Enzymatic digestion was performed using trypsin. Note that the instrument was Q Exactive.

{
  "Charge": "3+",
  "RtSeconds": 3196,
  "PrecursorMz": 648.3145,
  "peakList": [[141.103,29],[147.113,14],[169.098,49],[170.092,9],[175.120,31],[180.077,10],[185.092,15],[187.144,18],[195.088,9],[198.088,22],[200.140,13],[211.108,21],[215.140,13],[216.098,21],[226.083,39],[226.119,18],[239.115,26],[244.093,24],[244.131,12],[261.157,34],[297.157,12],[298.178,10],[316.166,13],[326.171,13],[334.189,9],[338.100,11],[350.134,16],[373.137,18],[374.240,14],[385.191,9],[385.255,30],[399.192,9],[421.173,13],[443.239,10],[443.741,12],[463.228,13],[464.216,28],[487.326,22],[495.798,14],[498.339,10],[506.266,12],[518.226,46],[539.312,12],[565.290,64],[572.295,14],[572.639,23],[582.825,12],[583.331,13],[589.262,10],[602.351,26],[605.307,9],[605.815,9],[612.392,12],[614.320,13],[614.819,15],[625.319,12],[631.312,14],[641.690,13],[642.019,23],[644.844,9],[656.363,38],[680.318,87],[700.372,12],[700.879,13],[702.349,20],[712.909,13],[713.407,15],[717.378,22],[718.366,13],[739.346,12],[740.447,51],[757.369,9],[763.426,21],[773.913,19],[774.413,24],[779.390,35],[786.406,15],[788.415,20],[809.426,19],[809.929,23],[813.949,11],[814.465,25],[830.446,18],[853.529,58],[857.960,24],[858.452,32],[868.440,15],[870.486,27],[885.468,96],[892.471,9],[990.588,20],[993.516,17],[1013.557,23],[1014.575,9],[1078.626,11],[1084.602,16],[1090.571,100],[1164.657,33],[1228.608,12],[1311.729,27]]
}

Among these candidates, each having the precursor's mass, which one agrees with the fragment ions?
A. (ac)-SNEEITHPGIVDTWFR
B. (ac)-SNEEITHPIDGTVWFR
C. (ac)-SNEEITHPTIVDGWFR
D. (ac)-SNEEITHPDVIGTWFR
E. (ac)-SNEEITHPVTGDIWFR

Choice C, (ac)-SNEEITHPTIVDGWFR. The b and y ions that match come to 6 for A, 6 for B, 10 for C, 6 for D and 6 for E.

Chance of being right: 99%
Peaks accounted for:
mz,ion
1090.571,y9+
680.318,y5+
565.290,y4+
226.083,b2-H2O+
779.390,y6+
175.120,y1+
244.093,b2+
216.098,a2+
373.137,b3+
993.516,y8+
614.819,y10++ M+1
614.320,y10++
892.471,y7+
605.307,y15+++